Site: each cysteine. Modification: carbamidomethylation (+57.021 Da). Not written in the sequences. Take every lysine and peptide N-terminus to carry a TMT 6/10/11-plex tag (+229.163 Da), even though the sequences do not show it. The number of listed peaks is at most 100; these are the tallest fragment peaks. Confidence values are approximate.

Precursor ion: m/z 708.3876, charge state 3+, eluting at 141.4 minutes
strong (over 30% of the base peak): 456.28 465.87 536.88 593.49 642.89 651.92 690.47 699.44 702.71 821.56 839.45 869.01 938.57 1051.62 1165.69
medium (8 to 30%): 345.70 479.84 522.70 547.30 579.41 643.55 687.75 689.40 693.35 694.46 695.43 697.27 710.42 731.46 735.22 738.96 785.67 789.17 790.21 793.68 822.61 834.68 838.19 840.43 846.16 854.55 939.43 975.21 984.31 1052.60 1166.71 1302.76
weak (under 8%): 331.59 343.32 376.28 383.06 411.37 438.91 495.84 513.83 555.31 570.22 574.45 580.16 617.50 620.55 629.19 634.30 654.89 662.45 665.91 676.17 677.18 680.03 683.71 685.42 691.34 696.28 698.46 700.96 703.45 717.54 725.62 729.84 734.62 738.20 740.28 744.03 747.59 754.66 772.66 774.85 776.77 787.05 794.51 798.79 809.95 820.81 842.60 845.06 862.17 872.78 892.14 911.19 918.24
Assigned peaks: 593.49 -> b8^2, 536.88 -> b7^2, 938.57 -> y7, 651.92 -> y10^2, 642.89 -> b9^2, 821.56 -> b5, 1165.69 -> y9, 690.47 -> b4, 702.71 -> parent-18^3, 839.45 -> y6, 1051.62 -> y8, 456.28 -> b2, 479.84 -> b6^2, 854.55 -> b12^2, 710.42 -> y5, 939.43 -> y7 M+1, 975.21 -> b14^2, 1166.71 -> y9 M+1, 840.43 -> y6 M+1, 789.17 -> b11^2, 345.70 -> b4^2, 1052.60 -> y8 M+1, 834.68 -> y13^2, 822.61 -> b5 M+1, 693.35 -> y5-17, 547.30 -> y4, 1302.76 -> y10, 343.32 -> b1, 717.54 -> y11^2, 691.34 -> b4 M+1, 911.19 -> b13^2
Call: LLPHMHNIVEYMLQR
Est. probability: 99%
Lower-ranked matches: none
PTMs: only the fixed ones | Explained intensity: 60% | Cleavages seen: 13 of 14 | From protein: Transportin-1 (TNPO1, Q92973) | Species: Homo sapiens | Precursor neutral mass: 2122.141 Da

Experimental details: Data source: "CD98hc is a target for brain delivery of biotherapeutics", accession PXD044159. The sample derives from Homo sapiens. Peptides were generated by digestion with trypsin. Note that the data were acquired on Orbitrap Fusion with CID fragmentation. Expect fragment mass errors of up to 0.5 m/z.